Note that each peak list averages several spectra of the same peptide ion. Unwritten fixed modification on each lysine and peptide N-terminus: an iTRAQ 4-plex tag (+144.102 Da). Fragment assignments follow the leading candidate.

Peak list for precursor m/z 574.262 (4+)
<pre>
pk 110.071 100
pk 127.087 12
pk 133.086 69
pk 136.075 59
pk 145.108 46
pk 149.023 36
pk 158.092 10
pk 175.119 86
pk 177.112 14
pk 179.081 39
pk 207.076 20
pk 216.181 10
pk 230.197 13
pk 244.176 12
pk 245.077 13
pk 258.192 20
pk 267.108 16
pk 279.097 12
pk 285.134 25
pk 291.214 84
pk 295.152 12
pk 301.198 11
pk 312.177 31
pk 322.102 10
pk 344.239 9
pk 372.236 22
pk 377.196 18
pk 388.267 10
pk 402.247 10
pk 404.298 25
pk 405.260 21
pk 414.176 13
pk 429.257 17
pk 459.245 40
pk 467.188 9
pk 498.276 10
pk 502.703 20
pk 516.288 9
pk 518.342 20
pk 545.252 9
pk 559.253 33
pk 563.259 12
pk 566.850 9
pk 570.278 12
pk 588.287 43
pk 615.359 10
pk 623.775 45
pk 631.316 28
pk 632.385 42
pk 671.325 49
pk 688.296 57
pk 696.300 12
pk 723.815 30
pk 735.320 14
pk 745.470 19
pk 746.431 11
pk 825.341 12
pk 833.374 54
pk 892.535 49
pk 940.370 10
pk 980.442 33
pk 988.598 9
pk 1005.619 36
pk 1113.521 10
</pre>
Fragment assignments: y(1) +R at 175.119, y(2) +H at 312.177, y(3) +F at 459.245, y(4) +E at 588.287, y(5) +M[Oxidation] at 735.320, b(1) +V at 244.176, b(2) +G at 301.198, b(3) +A at 372.236, b(4) +G at 429.257, b(5) +S at 516.288, b(6) +D at 631.316, b(8) +SD at 833.374, b(9) +F at 980.442, b(10)^2+ +H at 559.253, b(11)^2+ +E at 623.775, b(12)^2+ +E at 688.296, b(13)^2+ +A at 723.815, y(1)-17 at 158.092, y(2)-17 at 295.152, y(4)-18 at 570.278, y(5)-64 at 671.325, y(9)-64 at 1113.521, b(5)-18 at 498.276, a(1) at 216.181, a(3) at 344.239, internal-HE at 267.108, internal-FH at 285.134, internal-FHE at 414.176, internal-HEEA at 467.188, imm. H at 110.071, cleaved tag at 145.108
Peptide: VGAGSDSDFHEEAIM[Oxidation]EFHR
Confidence: high, 99%
Backbone bonds with an ion: 17 of 18

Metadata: The analysed material came from Plasmodium falciparum. Fragmentation technique: HCD.